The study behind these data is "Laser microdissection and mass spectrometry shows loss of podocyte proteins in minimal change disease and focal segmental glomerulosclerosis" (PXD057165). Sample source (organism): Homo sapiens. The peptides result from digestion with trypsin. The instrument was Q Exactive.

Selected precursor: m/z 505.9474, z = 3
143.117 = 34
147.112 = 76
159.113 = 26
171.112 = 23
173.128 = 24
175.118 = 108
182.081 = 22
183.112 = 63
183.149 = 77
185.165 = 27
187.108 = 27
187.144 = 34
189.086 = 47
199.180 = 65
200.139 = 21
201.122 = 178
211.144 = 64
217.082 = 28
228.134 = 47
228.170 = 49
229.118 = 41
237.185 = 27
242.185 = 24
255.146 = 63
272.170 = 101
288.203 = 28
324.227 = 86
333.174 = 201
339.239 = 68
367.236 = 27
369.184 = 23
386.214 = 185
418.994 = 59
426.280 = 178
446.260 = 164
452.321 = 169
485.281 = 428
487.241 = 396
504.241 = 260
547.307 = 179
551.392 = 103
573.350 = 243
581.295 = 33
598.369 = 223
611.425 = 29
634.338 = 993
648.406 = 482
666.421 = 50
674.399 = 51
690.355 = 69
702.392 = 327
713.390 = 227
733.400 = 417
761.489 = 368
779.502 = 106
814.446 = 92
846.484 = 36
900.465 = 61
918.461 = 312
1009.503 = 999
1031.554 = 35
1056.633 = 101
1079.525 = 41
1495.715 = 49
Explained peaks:
y1 +R 175.118
y2 +P 272.170
y3 +N 386.214
y4 +V 485.281
y5 +L 598.369
y6 +D 713.390
y7 +T 814.446
b3 +(+57.02)-RVL 426.280
b4 +F 573.350
b5 +E 702.392
b7 +TD 918.461
b8 +L 1031.554
y2-NH3 255.146
y3-NH3 369.184
b7-H2O 900.465
a5 674.399
Putative IDs:
1. (+57.02)-RVLFETDLVNPR, probability 0.70
2. something unlisted, probability 0.30